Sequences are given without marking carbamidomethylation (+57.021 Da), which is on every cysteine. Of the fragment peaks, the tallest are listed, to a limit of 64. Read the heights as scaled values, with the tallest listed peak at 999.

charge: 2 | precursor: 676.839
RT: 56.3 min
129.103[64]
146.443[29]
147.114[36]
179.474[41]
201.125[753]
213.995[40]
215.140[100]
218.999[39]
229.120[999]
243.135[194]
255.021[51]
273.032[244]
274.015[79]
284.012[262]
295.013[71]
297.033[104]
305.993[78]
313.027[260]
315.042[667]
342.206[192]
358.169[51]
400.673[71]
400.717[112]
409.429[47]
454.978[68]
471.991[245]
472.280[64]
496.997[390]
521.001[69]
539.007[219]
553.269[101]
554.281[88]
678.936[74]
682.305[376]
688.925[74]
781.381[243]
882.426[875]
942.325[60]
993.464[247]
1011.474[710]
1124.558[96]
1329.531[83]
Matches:
1) DLLQ[Deamidated]TVEDQYK | almost certain
Theoretical neutral mass: 1351.6507 Da | Share of listed intensity explained: 59% | Bonds covered: 7 of 10 | Source protein: Angiopoietin-related protein 3 (ANGPTL3, Q9Y5C1) | Protein's organism: Homo sapiens
Peak identities: 129.103 (y1-18), 147.114 (y1), 201.125 (a2), 215.140 (LQ[Deamidated]-28 internal), 229.120 (b2), 243.135 (LQ[Deamidated] internal), 342.206 (b3), 553.269 (y4), 554.281 (b5-18), 682.305 (y5), 781.381 (y6), 882.426 (y7), 993.464 (y8-18), 1011.474 (y8), 1124.558 (y9)

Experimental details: organism=Homo sapiens. For digestion, trypsin was used. Fragmentation = HCD.